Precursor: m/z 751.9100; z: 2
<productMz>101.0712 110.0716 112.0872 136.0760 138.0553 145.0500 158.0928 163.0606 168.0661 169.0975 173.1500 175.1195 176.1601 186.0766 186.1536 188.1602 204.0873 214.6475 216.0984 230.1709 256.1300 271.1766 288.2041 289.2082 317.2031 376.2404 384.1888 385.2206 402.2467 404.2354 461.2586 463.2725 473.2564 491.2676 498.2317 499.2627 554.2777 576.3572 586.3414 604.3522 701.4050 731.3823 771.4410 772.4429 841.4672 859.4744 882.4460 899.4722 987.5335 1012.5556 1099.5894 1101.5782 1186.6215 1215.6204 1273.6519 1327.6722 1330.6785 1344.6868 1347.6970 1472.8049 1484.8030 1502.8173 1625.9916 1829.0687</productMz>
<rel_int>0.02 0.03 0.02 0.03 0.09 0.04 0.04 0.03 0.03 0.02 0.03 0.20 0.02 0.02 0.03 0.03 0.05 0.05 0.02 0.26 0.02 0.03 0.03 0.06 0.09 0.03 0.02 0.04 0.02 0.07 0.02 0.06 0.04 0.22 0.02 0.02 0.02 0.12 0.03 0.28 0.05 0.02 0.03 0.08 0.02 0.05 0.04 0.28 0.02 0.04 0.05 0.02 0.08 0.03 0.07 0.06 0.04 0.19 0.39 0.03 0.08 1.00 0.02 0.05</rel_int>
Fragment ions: 175.1195 = y1 | 288.2041 = y2 | 402.2467 = y3 | 731.3823 = y6 | 899.4722 = y8 | 1012.5556 = y9 | 1099.5894 = y10 | 1186.6215 = y11 | 317.2031 = b1 | 404.2354 = b2 | 491.2676 = b3 | 604.3522 = b4 | 701.4050 = b5 | 772.4429 = b6 | 859.4744 = b7 | 987.5335 = b8 | 1101.5782 = b9 | 1215.6204 = b10 | 158.0928 = y1-17 | 271.1766 = y2-17 | 385.2206 = y3-17 | 499.2627 = y4-17 | 882.4460 = y8-17 | 473.2564 = b3-18 | 586.3414 = b4-18 | 841.4672 = b7-18 | 289.2082 = a1 | 376.2404 = a2 | 463.2725 = a3 | 576.3572 = a4 | 1502.8173 = precursor | 169.0975 = internal-PA | 216.0984 = internal-SQ | 256.1300 = internal-PAS | 384.1888 = internal-PASQ | 498.2317 = internal-PASQN | 101.0712 = immonium Q | 112.0872 = immonium R-17 | 230.1709 = tag ion
Likeliest peptide: (tmt)-SSSLPASQNNLR
Conf.: 0.99
Not ruled out: none close
Molecular formula: C59[13C]4H108N19[15N]O22
Precursor mass error: +0.2 ppm
Share of listed intensity explained: 71%
Source protein: ADP-ribosylation factor-like protein 2-binding protein (ARL2BP, Q9Y2Y0)
Position in protein: 151-162
Observed mass: 1501.805 Da
Residues the ladder does not order: none

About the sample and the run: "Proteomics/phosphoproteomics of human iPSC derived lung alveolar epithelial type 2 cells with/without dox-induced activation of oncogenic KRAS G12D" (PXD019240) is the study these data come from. This sample is of Homo sapiens origin. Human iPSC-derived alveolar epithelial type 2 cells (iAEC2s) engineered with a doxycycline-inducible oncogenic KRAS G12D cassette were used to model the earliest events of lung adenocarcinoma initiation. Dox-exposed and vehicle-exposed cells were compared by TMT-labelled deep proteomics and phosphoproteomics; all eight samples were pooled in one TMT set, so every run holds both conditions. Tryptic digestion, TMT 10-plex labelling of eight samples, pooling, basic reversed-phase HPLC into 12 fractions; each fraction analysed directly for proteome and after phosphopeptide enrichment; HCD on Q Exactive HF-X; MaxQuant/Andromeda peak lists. Sample details: strain: iPSC line with NKX2-1 GFP and SFTPC tdTomato reporters; material: iPSC-derived alveolar epithelial type 2 cells; genotype: doxycycline-inducible KRAS G12D in AAVS1; extract: whole proteome; tmt mix: doxycycline vs vehicle. Protein cleavage by trypsin. Source instrument: Q Exactive HF-X. These are deconvoluted peaks, so an ion of higher charge, the precursor included, can appear at its 1+ m/z.